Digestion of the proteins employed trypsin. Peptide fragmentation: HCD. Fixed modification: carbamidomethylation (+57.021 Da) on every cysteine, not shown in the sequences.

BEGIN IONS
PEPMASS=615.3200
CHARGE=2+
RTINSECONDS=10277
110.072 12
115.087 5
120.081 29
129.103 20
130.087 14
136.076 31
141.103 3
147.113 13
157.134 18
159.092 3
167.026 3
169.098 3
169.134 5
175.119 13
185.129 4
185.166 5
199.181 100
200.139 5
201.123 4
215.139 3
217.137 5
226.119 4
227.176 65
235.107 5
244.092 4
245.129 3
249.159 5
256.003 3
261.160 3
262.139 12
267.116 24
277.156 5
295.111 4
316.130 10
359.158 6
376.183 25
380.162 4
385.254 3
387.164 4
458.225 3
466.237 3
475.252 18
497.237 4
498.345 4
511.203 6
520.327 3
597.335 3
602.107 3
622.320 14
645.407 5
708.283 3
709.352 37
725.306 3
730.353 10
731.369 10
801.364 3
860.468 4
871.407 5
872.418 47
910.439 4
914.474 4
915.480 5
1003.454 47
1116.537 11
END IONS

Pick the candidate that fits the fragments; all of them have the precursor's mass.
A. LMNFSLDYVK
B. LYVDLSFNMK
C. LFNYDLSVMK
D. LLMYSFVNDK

Chosen: D (LLMYSFVNDK).

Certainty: good
Assigned peaks:
199.181	a2
227.176	b2
872.418	y7
1003.454	y8
709.352	y6
136.076	Imm-Y
120.081	Imm-F
376.183	y3
267.116	internal-MY-CO
129.103	y1-H2O
475.252	y4
622.320	y5
130.087	y1-NH3
147.113	y1
262.139	y2
1116.537	y9
359.158	y3-NH3
235.107	internal-SF
295.111	internal-MY
497.237	internal-YSFV
458.225	y4-NH3